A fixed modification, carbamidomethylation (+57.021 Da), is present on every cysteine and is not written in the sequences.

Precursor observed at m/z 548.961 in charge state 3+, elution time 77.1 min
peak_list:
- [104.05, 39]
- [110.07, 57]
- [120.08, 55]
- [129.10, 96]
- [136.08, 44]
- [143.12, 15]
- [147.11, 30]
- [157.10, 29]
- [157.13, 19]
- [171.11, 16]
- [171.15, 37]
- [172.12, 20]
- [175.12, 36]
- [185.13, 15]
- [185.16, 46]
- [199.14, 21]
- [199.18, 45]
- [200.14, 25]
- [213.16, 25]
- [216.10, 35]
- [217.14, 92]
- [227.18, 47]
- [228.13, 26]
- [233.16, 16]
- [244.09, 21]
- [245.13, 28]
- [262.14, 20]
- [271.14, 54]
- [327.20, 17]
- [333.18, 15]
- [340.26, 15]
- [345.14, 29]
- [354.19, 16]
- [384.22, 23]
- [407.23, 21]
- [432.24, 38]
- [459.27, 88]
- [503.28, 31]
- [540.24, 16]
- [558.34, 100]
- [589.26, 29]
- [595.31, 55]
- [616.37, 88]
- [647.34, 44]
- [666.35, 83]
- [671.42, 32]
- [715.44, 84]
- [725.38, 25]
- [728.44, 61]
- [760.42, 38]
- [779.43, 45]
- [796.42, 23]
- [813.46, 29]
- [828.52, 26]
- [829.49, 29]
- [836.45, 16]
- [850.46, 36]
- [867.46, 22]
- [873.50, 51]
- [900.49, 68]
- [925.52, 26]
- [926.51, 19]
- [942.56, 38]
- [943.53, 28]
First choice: MITNELNTGLVNAVR
Match probability: 99%
Modifications: none
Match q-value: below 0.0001
Observed mass: 1643.861 Da
Order taken from the database: M1-I2, T3-E5, N12-V14
Peak identities: 104.05 M immonium, 175.12 y1, 217.14 a2, 245.13 b2, 345.14 int TNE, 384.22 int GLVN, 459.27 y4, 558.34 y5, 589.26 b5, 671.42 y6, 728.44 y7, 829.49 y8, 925.52 y9-H2O, 926.51 y9-NH3, 943.53 y9
Looks chimeric with: IVNEPTAAALAYGLDK, charge 3, m/z 549.30; its peaks: 147.11 y1, 213.16 b2, 262.14 y2, 327.20 b3, 432.24 y4, 595.31 y5, 666.35 y6, 725.38 b7, 779.43 y7, 796.42 b8, 867.46 b9

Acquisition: The enzyme used for digestion was trypsin. The instrument was Orbitrap Exploris 480, and the fragmentation method was HCD.